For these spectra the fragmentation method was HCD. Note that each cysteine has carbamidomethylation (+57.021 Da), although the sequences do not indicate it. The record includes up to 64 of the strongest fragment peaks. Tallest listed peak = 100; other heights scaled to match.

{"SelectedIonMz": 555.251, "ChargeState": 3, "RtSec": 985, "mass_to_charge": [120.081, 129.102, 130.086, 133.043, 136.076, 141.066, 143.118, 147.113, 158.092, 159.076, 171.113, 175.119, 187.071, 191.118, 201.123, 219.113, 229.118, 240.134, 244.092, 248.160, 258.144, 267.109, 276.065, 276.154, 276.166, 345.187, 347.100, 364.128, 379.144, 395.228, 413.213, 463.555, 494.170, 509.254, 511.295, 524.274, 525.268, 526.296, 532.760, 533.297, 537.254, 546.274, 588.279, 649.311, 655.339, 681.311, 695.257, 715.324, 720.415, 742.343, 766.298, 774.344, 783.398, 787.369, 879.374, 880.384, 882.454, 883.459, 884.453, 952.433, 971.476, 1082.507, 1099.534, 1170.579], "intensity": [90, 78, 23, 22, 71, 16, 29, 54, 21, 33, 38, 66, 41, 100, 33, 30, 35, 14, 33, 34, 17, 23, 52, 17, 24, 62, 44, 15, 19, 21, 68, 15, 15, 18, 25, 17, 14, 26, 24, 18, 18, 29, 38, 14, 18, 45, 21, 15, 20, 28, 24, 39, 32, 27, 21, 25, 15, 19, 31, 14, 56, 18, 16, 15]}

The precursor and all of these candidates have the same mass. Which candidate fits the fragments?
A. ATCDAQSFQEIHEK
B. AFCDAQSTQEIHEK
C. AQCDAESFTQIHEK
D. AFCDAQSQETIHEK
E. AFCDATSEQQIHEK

Answer: B (AFCDAQSTQEIHEK).

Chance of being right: 99%
Fragment annotation: y1 (147.11) | y2 (276.15) | y3 (413.21) | y4 (526.30) | y5 (655.34) | y6 (783.40) | y7 (884.45) | y8 (971.48) | y9 (1099.53) | y10 (1170.58) | b2 (219.11) | b3 (379.14) | b4 (494.17) | y1-H2O (129.10) | y1-NH3 (130.09) | y2-H2O (258.14) | y9-NH3 (1082.51) | a2 (191.12) | internal-CDA (347.10) | F immonium (120.08) | C(cam) immonium (133.04)